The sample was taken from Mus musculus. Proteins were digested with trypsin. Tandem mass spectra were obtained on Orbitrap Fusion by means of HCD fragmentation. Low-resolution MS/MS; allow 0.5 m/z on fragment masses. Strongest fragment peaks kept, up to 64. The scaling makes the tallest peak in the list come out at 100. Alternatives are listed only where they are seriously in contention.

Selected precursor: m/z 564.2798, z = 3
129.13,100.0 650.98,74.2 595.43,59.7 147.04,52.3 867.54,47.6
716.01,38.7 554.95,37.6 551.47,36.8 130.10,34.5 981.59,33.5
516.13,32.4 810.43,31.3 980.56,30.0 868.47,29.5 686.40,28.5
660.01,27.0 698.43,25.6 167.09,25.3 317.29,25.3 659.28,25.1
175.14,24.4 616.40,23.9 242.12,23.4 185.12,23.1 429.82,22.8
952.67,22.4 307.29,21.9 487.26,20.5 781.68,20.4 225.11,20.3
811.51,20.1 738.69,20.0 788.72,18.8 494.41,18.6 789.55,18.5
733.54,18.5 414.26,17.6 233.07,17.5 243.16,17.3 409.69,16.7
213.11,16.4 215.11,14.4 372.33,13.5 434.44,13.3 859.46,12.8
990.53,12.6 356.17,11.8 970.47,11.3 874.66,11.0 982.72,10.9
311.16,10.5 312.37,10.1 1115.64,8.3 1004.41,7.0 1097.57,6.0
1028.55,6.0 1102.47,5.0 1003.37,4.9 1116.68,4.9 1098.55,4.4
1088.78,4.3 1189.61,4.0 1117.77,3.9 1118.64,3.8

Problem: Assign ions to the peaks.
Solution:
y1 +R 175.14
y4 +AQI 487.26
y5 +E 616.40
y7 +DK 859.46
y8 +M 990.53
y10 +AQ 1189.61
y10++ 595.43
y11++ +Q 659.28
y12++ +L 716.01
y13++ +M 781.68
b3-H2O 356.17
a2 233.07

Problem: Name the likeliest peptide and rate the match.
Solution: EMLQAQMDKEAQIR
Match probability: 0.99

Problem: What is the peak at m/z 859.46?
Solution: The ion y7 gives the peak at m/z 859.46; it corresponds to the last 7 residues (DKEAQIR), charge 1+.

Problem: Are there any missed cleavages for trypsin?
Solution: 1 left uncut: after K9.